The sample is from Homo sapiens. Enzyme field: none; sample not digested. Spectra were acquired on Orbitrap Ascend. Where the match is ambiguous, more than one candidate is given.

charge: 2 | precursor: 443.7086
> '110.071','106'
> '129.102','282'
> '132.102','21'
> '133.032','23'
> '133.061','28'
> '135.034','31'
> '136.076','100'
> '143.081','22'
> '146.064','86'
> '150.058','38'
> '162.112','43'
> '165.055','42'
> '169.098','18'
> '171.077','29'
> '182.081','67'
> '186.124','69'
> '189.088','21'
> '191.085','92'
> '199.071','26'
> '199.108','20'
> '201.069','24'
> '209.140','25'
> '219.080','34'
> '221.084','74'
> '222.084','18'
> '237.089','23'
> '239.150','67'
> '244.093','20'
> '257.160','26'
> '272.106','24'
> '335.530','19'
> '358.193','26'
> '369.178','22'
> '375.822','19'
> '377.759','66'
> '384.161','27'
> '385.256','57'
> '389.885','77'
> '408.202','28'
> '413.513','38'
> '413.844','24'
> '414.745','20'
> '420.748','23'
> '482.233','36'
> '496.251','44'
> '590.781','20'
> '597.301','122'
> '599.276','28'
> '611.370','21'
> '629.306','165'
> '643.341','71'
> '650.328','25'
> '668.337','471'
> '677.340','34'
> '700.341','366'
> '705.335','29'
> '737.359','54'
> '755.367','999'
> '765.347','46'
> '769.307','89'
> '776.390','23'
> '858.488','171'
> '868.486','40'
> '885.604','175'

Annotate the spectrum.
136.076 imm Y, 182.081 y1, 191.085 a2, 201.069 b2-H2O, 219.080 b2, 272.106 b3-H2O, 496.251 y4, 597.301 y5, 650.328 y6-H2O, 668.337 y6, 677.340 a7, 705.335 b7, 737.359 y7-H2O, 755.367 y7

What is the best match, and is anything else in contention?
1) MSATRSAY: 99%

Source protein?
Aminopeptidase RNPEPL1 (RNPEPL1, Q9HAU8), residues 232 to 239.

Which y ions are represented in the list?
y1, y4, y5, y6 and y7.